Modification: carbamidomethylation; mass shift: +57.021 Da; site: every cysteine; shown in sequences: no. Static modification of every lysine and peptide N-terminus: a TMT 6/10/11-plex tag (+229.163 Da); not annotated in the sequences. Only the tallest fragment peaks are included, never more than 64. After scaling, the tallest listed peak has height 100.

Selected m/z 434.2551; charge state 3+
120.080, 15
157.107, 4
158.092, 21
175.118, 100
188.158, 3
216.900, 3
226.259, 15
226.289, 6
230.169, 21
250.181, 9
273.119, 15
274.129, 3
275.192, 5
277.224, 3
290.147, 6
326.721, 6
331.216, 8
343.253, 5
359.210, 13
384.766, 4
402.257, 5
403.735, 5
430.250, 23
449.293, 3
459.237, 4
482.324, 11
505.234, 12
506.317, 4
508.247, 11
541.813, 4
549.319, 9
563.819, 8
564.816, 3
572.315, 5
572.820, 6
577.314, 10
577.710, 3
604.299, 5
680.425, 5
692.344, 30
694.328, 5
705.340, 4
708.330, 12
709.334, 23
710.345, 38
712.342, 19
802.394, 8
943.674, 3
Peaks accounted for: {"175.118": "y1", "290.147": "y2", "505.234": "y4", "604.299": "y5", "705.340": "y6", "802.394": "y7", "343.253": "b1", "250.181": "b2(2+)", "449.293": "b6(2+)", "506.317": "b7(2+)", "563.819": "b8(2+)", "157.107": "y1-H2O", "158.092": "y1-NH3", "273.119": "y2-NH3", "482.324": "b2-NH3", "680.425": "b4-NH3", "230.169": "cleaved tag"}
Candidate sequences:
- LRPTVTNDR (99%)
Calculated mass: 1299.7462 Da | Precursor error: -2.1 ppm | Share of listed intensity explained: 44% | Cleavages seen: 8 of 8 | Protein match: BAR/IMD domain-containing adapter protein 2-like 1 (BAIAP2L1, Q9UHR4) | Organism: Homo sapiens | Observed mass: 1299.743 Da | Order not fixed by the main ion series: none

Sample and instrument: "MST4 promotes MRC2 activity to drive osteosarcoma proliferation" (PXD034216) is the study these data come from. The material is from Homo sapiens. Conditions of this sample: strain: SaOS-2; material: osteosarcoma cells; tmt mix: MST4 overexpression and empty vector control, three replicates each. Protein digestion was performed with trypsin. Precursors were fragmented using HCD; instrument: Orbitrap Fusion.